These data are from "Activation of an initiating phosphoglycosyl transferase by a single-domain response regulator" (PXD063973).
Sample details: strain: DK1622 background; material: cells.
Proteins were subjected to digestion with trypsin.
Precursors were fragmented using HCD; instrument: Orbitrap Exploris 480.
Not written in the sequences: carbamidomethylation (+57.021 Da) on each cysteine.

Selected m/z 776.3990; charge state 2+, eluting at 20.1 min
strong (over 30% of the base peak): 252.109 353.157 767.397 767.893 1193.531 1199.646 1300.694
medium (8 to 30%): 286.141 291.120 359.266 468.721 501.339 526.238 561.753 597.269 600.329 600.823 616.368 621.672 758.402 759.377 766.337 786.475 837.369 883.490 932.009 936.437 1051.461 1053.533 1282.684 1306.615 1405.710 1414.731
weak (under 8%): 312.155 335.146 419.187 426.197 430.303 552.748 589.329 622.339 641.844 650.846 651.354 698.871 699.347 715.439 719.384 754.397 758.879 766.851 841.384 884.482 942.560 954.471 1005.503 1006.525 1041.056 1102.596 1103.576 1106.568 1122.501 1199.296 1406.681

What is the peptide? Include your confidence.
HNTPCGVAVDAALVK
Chance of being right: 99%

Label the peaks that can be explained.
1199.646 y_12; 252.109 b_2; 353.157 b_3; 767.893 precursor-NH3++; 767.397 precursor-H2O++; 1300.694 y_13; 1193.531 b_12; 561.753 b_11++; 600.329 y_12++; 1306.615 b_13; 597.269 b_12++; 1414.731 y_14; 501.339 y_5; 526.238 b_10++; 1051.461 b_10; 766.337 b_7; 786.475 y_8; 468.721 b_9++; 837.369 b_8; 286.141 internal-AVD; 936.437 b_9; 616.368 y_6; 1282.684 y_13-H2O; 359.266 y_3; 1102.596 y_11; 651.354 y_13++ iso1; 419.187 b_8++; 650.846 y_13++; 335.146 b_3-H2O; 942.560 y_10; 1122.501 b_11; 552.748 b_11-H2O++; 641.844 y_13-H2O++; 698.871 y_14-H2O++; 715.439 y_7; 430.303 y_4